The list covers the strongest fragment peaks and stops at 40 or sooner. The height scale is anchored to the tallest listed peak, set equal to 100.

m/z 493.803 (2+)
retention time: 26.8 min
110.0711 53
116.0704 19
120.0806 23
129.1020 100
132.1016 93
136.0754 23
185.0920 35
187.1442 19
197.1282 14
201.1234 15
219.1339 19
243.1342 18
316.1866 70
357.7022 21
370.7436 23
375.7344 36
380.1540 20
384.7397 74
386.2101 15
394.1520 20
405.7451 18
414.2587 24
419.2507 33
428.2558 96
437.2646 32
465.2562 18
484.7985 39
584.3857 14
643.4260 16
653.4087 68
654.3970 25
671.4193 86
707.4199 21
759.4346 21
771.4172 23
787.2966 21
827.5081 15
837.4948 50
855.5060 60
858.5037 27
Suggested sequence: KVRLSSPSI - 0.99
PTMs: none; Molecular formula: C43H79N13O13; Share of listed intensity explained: 63%; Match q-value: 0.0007; From protein: Host cell factor 1 (HCFC1, P51610); Organism: Homo sapiens; Measured neutral mass: 985.591 Da; Order not shown by the fragments: R3-S5
Matched peaks:
110.0711 53 = none
116.0704 19 = none
120.0806 23 = none
129.1020 100 = none
132.1016 93 = y(1)
136.0754 23 = none
185.0920 35 = internal SP
187.1442 19 = none
197.1282 14 = none
201.1234 15 = y(2)-H2O
219.1339 19 = y(2)
243.1342 18 = none
316.1866 70 = y(3)
357.7022 21 = none
370.7436 23 = none
375.7344 36 = b(7)-H2O²⁺
380.1540 20 = none
384.7397 74 = b(7)²⁺
386.2101 15 = none
394.1520 20 = none
405.7451 18 = none
414.2587 24 = none
419.2507 33 = b(8)-H2O²⁺
428.2558 96 = b(8)²⁺
437.2646 32 = none
465.2562 18 = none
484.7985 39 = p-H2O²⁺
584.3857 14 = b(5)
643.4260 16 = a(6)
653.4087 68 = b(6)-H2O
654.3970 25 = b(6)-NH3
671.4193 86 = b(6)
707.4199 21 = none
759.4346 21 = y(7)
771.4172 23 = none
787.2966 21 = none
827.5081 15 = a(8)
837.4948 50 = b(8)-H2O
855.5060 60 = b(8)
858.5037 27 = y(8)

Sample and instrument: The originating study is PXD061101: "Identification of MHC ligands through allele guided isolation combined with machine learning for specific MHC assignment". Derived from Homo sapiens. Sample details: strain: LP-1; material: cell line MHC class I immunopeptides; extract: 50% acetonitrile C18 elution. The peptides went into the measurement without being digested by a protease. Mass spectrometer Q Exactive, fragmentation HCD.